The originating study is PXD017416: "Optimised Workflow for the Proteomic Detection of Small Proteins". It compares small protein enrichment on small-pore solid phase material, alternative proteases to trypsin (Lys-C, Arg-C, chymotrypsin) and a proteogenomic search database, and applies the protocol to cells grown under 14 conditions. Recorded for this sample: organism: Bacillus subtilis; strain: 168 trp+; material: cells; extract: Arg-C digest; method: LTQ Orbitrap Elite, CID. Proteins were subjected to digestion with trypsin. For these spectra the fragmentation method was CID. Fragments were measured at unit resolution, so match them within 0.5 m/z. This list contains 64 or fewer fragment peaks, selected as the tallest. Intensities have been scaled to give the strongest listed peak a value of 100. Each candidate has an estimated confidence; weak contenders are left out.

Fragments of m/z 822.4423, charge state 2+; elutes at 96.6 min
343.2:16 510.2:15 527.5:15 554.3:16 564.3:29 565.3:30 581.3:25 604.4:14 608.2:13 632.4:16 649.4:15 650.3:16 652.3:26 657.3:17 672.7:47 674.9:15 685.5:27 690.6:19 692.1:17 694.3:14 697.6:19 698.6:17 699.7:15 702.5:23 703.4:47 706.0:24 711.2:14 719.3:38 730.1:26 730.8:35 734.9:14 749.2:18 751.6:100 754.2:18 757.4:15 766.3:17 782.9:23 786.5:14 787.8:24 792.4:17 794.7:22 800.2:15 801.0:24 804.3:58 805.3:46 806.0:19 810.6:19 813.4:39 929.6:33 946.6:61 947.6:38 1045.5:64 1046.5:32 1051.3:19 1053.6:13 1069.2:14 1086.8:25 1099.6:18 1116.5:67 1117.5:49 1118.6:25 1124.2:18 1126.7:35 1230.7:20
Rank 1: AIDNLAVNLSNENKK via the M+1 peak - secure, 99%
Modifications: none | Formula: C69H119N21O25 | Bonds covered: 8 of 14 | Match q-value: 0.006 | Observed mass: 1642.870 Da (M+1 peak)
Assignments: y10 (1116.5), y9 (1045.5), y8 (946.6), y10+i (1117.5), y12(2+) (672.7), y8+i (947.6), y6 (719.3), y9+i (1046.5), y13(2+) (730.1), b6-NH3 (581.3), y10-NH3 (1099.6), y5 (632.4), b5-NH3 (510.2), b5 (527.5), y14(2+) (786.5)